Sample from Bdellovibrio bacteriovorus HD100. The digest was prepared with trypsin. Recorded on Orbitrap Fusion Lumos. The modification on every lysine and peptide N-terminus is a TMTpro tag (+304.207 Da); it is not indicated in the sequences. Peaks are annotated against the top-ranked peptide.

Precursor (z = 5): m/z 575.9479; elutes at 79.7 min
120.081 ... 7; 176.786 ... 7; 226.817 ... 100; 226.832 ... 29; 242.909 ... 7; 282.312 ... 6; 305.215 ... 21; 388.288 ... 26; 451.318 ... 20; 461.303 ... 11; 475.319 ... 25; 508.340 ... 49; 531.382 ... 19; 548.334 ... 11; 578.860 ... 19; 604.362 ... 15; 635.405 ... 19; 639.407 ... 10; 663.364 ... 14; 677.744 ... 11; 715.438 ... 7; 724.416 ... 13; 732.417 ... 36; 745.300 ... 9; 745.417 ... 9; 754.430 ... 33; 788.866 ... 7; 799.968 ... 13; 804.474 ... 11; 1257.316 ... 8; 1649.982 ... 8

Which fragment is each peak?
intact tag at 305.215 | y1 at 451.318 | b2 at 475.319 | y2 at 508.340 | KD internal at 548.334 | y5^2 at 578.860 | b3 at 604.362 | y6^2 at 635.405 | b6^2 at 639.407 | KDD internal at 663.364 | y10^3 at 677.744 | y11^3 at 715.438 | y4 at 724.416 | b4 at 732.417 | b8-18^2 at 745.417 | b8^2 at 754.430 | y9^2 at 799.968

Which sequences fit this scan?
GLEQIKDDVLKSEGK (confidence 99%)